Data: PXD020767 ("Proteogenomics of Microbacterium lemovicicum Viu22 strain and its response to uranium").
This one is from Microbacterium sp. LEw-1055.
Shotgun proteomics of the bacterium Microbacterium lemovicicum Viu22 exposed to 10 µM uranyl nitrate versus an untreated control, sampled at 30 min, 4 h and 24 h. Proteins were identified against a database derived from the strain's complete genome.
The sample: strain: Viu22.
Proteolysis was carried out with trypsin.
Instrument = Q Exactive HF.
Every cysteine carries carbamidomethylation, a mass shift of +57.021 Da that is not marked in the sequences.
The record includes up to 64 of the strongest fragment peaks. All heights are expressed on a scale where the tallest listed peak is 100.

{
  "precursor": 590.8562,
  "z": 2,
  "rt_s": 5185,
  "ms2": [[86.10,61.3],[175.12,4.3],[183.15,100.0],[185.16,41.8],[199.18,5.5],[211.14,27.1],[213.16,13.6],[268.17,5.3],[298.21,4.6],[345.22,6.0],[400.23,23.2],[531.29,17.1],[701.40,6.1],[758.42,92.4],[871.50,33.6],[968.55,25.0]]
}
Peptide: VIPLGGLGEIGR 0.75; alternatively VIPIGGLGEIGR 0.20
Neutral mass: 1179.698 Da
What each peak is, assuming the first:
imm. L/I	86.10
y1	175.12
internal-IP-CO	183.15
a2	185.16
internal-IP	211.14
b2	213.16
internal-PLG	268.17
y3	345.22
y5	531.29
y7	701.40
y8	758.42
y9	871.50
y10	968.55